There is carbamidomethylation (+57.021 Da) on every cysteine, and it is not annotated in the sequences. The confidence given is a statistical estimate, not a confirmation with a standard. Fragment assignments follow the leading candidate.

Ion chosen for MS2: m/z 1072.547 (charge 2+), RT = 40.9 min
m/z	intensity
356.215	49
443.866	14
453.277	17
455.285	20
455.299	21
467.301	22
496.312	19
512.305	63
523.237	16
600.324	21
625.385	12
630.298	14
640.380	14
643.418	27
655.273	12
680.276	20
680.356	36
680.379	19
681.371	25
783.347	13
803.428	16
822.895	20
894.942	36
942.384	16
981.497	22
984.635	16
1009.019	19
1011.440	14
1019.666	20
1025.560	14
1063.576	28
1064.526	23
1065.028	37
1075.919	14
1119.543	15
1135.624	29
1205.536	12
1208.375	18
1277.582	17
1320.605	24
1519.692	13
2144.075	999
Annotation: b3 (356.215); b4 (455.285); b5 (512.305); b6 (625.385); y11-NH3^2 (630.298); y5 (680.379); y16^2 (894.942); y10 (1205.536); y13 (1519.692); precursor (2144.075)
Putative IDs:
1. ELLVGIWGASHADDTQYLR (prob. 0.90)
Modifications: none; Theoretical neutral mass: 2143.0698 Da; Intensity explained: 66%; Bonds covered: 6 of 18; Organism: Caulobacter vibrioides; Precursor neutral mass: 2143.079 Da; Order not shown by the fragments: E1-L3, W7-A9, S10-D14, T15-R19

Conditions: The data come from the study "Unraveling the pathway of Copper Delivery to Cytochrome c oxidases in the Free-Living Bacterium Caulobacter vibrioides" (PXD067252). Species of origin: Caulobacter vibrioides NA1000. Sample details: strain: NA1000; material: whole cells. Proteins were cut into peptides with trypsin. Recorded on timsTOF Pro.